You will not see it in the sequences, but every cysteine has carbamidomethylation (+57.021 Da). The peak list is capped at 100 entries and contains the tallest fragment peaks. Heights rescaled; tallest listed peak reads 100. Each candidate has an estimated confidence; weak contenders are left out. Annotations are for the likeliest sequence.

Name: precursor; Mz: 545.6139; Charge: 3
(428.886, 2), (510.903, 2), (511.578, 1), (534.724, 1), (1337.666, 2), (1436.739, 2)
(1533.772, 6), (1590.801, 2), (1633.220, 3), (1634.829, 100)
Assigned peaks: 1634.829 parent | 1533.772 y11 | 1337.666 y9 | 1436.739 y10
Suggested sequence: TPVCHQCHK(hib)IIR
P(correct): 35%
Could also be: other (confidence 65%)
Measured neutral mass: 1633.820 Da

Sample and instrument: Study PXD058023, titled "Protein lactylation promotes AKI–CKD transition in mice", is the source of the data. This one is from Mus musculus. The sample: material: kidney. Proteolytic enzyme: trypsin. These spectra were measured on timsTOF Pro. Fragment m/z values are singly charged equivalents where a charge could be assigned, and as recorded otherwise.